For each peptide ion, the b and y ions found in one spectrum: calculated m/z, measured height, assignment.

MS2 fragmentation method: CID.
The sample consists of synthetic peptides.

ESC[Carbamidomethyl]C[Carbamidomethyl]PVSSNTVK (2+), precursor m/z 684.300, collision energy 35
217.0819 8 b2
246.1812 21 y2
318.1716 16 y6^2
347.2289 71 y3
377.1125 54 b3
416.2322 27 y8^2
461.2718 108 y4
496.2475 159 y9^2
537.1432 89 b4
548.3038 195 y5
576.2628 292 y10^2
619.7788 62 y11^2
634.1960 82 b5
635.3359 771 y6
733.2643 76 b6
734.4043 44 y7
820.2964 31 b7
831.4570 999 y8
907.3284 21 b8
991.4877 208 y9
1021.3713 21 b9
1122.4191 19 b10
1151.5183 14 y10
1221.4874 72 b11
1238.5504 8 y11

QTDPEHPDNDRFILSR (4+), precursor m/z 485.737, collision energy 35
175.1190 11 y1
188.1212 1 y3^2
230.1135 16 b2
262.1510 6 y2
264.5011 12 y6^3
302.8434 2 y7^3
318.1974 3 y5^2
354.6510 17 b6^2
375.2350 19 y3
379.2000 2 y9^3
403.1774 7 b7^2
411.5509 573 y10^3
435.8533 5 b11^3
442.1932 28 b4
457.2372 107 y11^3
488.3191 6 y4
500.2514 96 y12^3
510.7829 76 y8^2
517.7123 2 b9^2
522.5708 10 b13^3
560.2655 17 b14^3
568.2964 54 y9^2
571.2358 604 b5
575.2258 6 b10^2
589.2762 16 b15^3
616.8228 999 y10^2
635.3875 47 y5
653.2764 4 b11^2
685.3522 101 y11^2
708.2947 214 b6
749.8735 12 y12^2
783.3526 3 b13^2
791.4886 2 y6
805.3475 8 b7
839.8947 1 b14^2
883.4106 2 b15^2
920.3745 1 b8

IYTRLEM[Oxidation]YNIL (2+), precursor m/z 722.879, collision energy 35
245.1860 14 y2
277.1547 6 b2
324.1974 1 b5^2
359.2289 6 y3
378.2024 2 b3
462.2364 3 b7^2
522.2922 13 y4
534.2813 9 y8^2
534.3035 9 b4
543.7681 18 b8^2
584.8052 3 y9^2
600.7896 480 b9^2
647.3875 13 b5
657.3315 999 b10^2
666.3369 5 y10^2
669.3276 12 y5
776.4301 22 b6
798.3702 4 y6
911.4543 3 y7
923.4655 50 b7
1067.5554 3 y8
1086.5288 25 b8
1168.6030 9 y9
1200.5718 105 b9
1313.6559 5 b10
1331.6664 1 y10

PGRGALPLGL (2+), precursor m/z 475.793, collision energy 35
155.0815 5 b2
189.1234 118 y2
220.1242 3 b5^2
276.6663 34 b6^2
302.2074 25 y3
311.1826 102 b3
325.1927 644 b7^2
368.2041 584 b4
381.7347 590 b8^2
399.2602 578 y4
410.2454 999 b9^2
427.2664 17 y9^2
439.2412 100 b5
512.3442 52 y5
552.3253 942 b6
583.3813 7 y6
640.4028 10 y7
649.3780 55 b7
762.4621 293 b8
796.5040 4 y8
819.4835 154 b9
853.5254 13 y9

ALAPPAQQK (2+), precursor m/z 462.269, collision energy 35
147.1128 13 y1
185.1284 305 b2
256.1656 384 b3
275.1714 9 y2
286.1635 6 y5^2
334.6899 999 y6^2
353.2183 17 b4
370.2085 869 y7^2
403.2299 9 y3
426.7505 16 y8^2
450.2711 22 b5
474.2671 5 y4
521.3082 10 b6
571.3198 76 y5
649.3668 19 b7
668.3726 989 y6
739.4097 238 y7
777.4254 25 b8

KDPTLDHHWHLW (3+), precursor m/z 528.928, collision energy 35
171.0946 2 b3^2
205.0972 133 y1
228.1237 6 y3^2
244.1292 47 b2
278.1605 1 b5^2
318.1812 133 y2
341.1819 3 b3
389.6928 127 y5^2
404.2034 24 b7^2
442.2296 18 b4
455.2401 111 y3
458.2223 383 y6^2
472.7329 51 b8^2
515.7357 18 y7^2
555.3137 32 b5
565.7725 19 b9^2
572.2778 17 y8^2
622.8016 18 y9^2
634.3020 235 b10^2
641.3195 94 y4
670.3406 231 b6
671.3280 999 y10^2
690.8440 699 b11^2
728.8415 575 y11^2
778.3784 49 y5
807.3995 43 b7
915.4373 23 y6
944.4584 4 b8
1030.4642 6 y7
1130.5377 4 b9
1143.5482 3 y8
1244.5959 1 y9
1267.5967 1 b10

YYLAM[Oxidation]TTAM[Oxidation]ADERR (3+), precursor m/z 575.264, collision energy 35
166.1137 2 y2^2
175.1190 4 y1
230.6350 8 y3^2
288.1484 1 y4^2
323.6670 2 y5^2
327.1339 148 b2
331.2201 6 y2
397.1847 1 y6^2
432.7032 9 y7^2
440.2180 36 b3
460.2627 17 y3
483.2271 17 y8^2
511.2551 18 b4
533.7509 38 y9^2
575.2896 1 y4
607.2686 87 y10^2
642.7872 183 y11^2
646.3267 3 y5
658.2905 7 b5
699.3292 999 y12^2
759.3382 3 b6
775.3367 3 b13^2
780.8609 113 y13^2
793.3621 2 y6
860.3859 1 b7
864.3992 1 y7
931.4230 1 b8
965.4469 1 y8
1149.4955 1 b10
1213.5300 1 y10
1264.5225 1 b11
1393.5651 1 b12

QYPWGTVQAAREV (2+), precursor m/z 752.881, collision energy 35
247.1288 26 y2
292.1292 51 b2
337.1850 9 y6^2
389.1819 11 b3
403.2299 133 y3
437.2431 3 y8^2
474.2671 87 y4
545.3042 139 y5
575.2612 20 b4
607.3198 999 y11^2
629.8200 41 b11^2
632.2827 35 b5
673.3628 153 y6
688.8515 43 y12^2
694.3413 88 b12^2
733.3304 14 b6
772.4312 113 y7
832.3988 21 b7
873.4789 46 y8
930.5003 123 y9
960.4574 38 b8
1031.4945 16 b9
1102.5316 34 b10
1116.5796 21 y10
1213.6324 321 y11
1258.6327 8 b11
1376.6957 2 y12

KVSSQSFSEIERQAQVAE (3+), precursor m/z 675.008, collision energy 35
219.0975 63 y2
228.1707 14 b2
309.1663 4 b6^2
315.2027 6 b3
318.1660 40 y3
401.2143 24 y7^2
402.2347 12 b4
426.2165 12 b8^2
446.2245 40 y4
465.7356 7 y8^2
517.2617 24 y5
522.2776 15 y9^2
530.2933 26 b5
547.2798 30 b10^2
586.7990 11 y10^2
617.3253 41 b6
630.3149 30 y11^2
645.3203 26 y6
689.8517 19 b12^2
747.3652 14 y13^2
753.8810 36 b13^2
764.3937 8 b7
789.3995 191 b14^2
801.4213 18 y7
811.3945 14 y14^2
851.4258 18 b8
853.4288 590 b15^2
902.9630 999 b16^2
930.4639 49 y8
938.4816 641 b17^2
947.9607 81 y17^2
980.4683 11 b9
1043.5480 5 y9
1093.5524 4 b10
1172.5906 8 y10
1222.5950 12 b11
1259.6227 1 y11
1705.8503 1 b15

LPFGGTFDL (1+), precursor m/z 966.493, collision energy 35
358.2125 40 b3
394.1973 9 y3
415.2340 42 b4
472.2554 41 b5
495.2449 6 y4
552.2664 8 y5
573.3031 148 b6
609.2878 85 y6
720.3715 165 b7
756.3563 123 y7
835.3985 999 b8
853.4091 490 y8

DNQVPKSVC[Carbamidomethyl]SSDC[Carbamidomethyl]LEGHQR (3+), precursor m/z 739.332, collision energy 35
230.0771 101 b2
249.1326 52 y4^2
303.1775 227 y2
358.1357 737 b3
370.1959 37 y6^2
385.1956 5 b7^2
440.2365 469 y3
450.2112 607 y7^2
457.2041 604 b4
497.2579 999 y4
507.7247 119 y8^2
514.7451 52 b9^2
551.2407 256 y9^2
554.2569 164 b5
558.2611 70 b10^2
594.7567 157 y10^2
601.7772 148 b11^2
626.3005 958 y5
659.2906 202 b12^2
674.7721 191 y11^2
682.3519 173 b6
724.3063 568 y12^2
739.3060 3 b13^2
739.3846 3 y6
769.3839 184 b7
795.8480 62 b14^2
831.8698 209 y14^2
860.3693 87 b15^2
868.4523 179 b8
888.8800 48 b16^2
899.4152 424 y7
993.9597 93 y17^2
1014.4421 218 y8
1028.4829 77 b9
1050.9811 66 y18^2
1101.4742 104 y9
1115.5150 26 b10
1188.5062 148 y10
1202.5470 59 b11
1317.5740 209 b12
1348.5369 42 y11
1477.6046 10 b13
1534.6373 8 y13
1590.6887 18 b14
1719.7312 16 b15
1759.7850 4 y15
1776.7527 23 b16

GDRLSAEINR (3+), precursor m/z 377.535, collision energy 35
145.0846 3 y2^2
165.0820 4 b3^2
173.0557 58 b2
175.1190 76 y1
201.6266 197 y3^2
221.6241 12 b4^2
265.1401 94 b5^2
266.1479 119 y4^2
289.1619 455 y2
300.6586 279 b6^2
301.6665 203 y5^2
329.1568 69 b3
345.1825 66 y6^2
365.1799 686 b7^2
402.2459 999 y3
421.7220 171 b8^2
442.2408 114 b4
478.7434 41 b9^2
479.7751 121 y8^2
529.2729 236 b5
531.2885 455 y4
537.2885 46 y9^2
600.3100 228 b6
602.3256 109 y5
689.3577 7 y6
729.3526 155 b7
842.4366 2 b8